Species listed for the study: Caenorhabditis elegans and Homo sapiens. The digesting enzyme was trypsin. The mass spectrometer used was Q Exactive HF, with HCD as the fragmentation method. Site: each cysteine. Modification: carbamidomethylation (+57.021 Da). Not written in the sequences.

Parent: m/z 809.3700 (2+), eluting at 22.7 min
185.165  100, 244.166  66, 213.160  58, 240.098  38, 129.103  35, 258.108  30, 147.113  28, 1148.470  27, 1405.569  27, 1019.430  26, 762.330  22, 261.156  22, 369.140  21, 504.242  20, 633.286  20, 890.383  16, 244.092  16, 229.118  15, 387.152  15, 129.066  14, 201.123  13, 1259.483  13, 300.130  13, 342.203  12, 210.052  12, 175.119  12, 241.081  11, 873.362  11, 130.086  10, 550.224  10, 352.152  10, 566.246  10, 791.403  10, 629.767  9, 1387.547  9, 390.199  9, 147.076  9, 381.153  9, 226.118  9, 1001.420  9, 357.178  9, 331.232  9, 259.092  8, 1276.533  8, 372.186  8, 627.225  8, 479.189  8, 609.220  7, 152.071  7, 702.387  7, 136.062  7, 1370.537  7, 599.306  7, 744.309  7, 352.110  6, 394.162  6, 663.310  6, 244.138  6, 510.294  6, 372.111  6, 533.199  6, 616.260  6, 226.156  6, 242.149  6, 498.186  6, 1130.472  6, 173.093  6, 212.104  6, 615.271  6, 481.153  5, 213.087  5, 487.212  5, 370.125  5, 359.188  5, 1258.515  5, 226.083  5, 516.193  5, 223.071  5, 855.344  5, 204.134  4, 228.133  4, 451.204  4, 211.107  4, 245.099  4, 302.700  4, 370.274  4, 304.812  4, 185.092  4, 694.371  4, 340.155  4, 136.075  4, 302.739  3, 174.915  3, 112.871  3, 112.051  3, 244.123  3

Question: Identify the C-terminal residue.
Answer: Residue: lysine (K).

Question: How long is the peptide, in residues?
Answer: Residue count: 13.

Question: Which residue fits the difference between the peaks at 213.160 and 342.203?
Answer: Subtraction gives 129.043, which matches the residue mass of glutamate (E) (129.043).

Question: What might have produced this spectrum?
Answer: IVEQEEQEENENK
How sure: very high, 99%

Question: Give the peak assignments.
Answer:
147.113,y1
261.156,y2
390.199,y3
504.242,y4
633.286,y5
762.330,y6
890.383,y7
1019.430,y8
1148.470,y9
1276.533,y10
1405.569,y11
213.160,b2
342.203,b3
599.306,b5
129.103,y1-18
130.086,y1-17
372.186,y3-18
487.212,y4-17
615.271,y5-18
616.260,y5-17
873.362,y7-17
1001.420,y8-18
1130.472,y9-18
1258.515,y10-18
629.767,y10-18^2
185.165,a2
201.123,internal-VE-28
211.107,internal-VE-18
226.083,internal-EN-18
229.118,internal-VE
240.098,internal-EQ-18
241.081,internal-EE-18
244.092,internal-EN
258.108,internal-EQ
259.092,internal-EE
357.178,internal-VEQ
369.140,internal-EQE-18
387.152,internal-EQE
516.193,internal-EQEE

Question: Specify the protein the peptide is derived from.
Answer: Protein ORF59 (CELE_R02D5.10, C9IY33, Caenorhabditis elegans), residues 33 to 45.

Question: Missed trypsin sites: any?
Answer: The peptide contains none.

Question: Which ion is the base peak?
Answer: At m/z 185.165: a2, corresponding to the first 2 residues (IV), charge 1+, minus CO.